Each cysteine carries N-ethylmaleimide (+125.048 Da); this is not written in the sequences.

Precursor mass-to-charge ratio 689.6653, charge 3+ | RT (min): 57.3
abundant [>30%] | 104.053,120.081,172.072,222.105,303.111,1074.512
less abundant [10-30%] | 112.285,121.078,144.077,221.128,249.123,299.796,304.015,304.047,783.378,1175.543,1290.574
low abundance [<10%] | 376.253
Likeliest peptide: NGMITFLDTPGHAAFTSMR, 0.90
Precursor mass error: +1.3 ppm | Explained intensity: 81% | Cleavages seen: 6 of 18 | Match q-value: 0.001
Fragment ions: 104.053 Imm-M; 120.081 Imm-F; 144.077 a2; 172.072 b2; 221.128 internal TF-CO; 249.123 internal TF; 303.111 b3; 783.378 y7; 1074.512 y10; 1175.543 y11; 1290.574 y12

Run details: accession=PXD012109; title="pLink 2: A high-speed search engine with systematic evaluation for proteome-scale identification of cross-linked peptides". The biological source of the sample is Escherichia coli. Proteins were subjected to digestion with trypsin. Spectra were acquired by HCD fragmentation; the instrument was Q Exactive.